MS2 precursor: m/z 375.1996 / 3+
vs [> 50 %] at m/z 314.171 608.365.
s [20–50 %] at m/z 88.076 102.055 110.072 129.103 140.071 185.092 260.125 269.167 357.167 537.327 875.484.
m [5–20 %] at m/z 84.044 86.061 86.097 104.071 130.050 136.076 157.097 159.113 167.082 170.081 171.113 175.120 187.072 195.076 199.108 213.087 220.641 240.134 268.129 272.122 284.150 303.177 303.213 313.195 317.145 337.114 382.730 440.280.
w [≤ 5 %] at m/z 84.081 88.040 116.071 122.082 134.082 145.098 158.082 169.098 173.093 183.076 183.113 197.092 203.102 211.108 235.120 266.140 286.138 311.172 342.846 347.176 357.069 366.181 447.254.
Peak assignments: 175.120 is y1, 303.213 is y2, 220.641 is y3 2+, 537.327 is y4, 269.167 is y4 2+, 608.365 is y5, 382.730 is y7 2+, 447.254 is y8 2+, 875.484 is y8-H2O, 213.087 is b2-H2O, 102.055 is a1, 203.102 is a2, 84.044 is immonium E-H2O, 84.081 is immonium K-NH3, 110.072 is immonium H
Possible identities:
* ETEGVAPHKR (prob. 99%)
Mods: none; Calculated mass: 1122.5782 Da; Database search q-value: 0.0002; From protein: Little elongation complex subunit 2 (ICE2, Q659A1); Residues: 970-979; Organism: Homo sapiens; Precursor neutral mass: 1122.577 Da

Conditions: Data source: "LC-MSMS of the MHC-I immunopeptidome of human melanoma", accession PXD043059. The biological source of the sample is Homo sapiens. The sample: extract: MHC class I immunoprecipitated peptides. Peptides analyzed as is, no protease digest. MS instrument: orbitrap.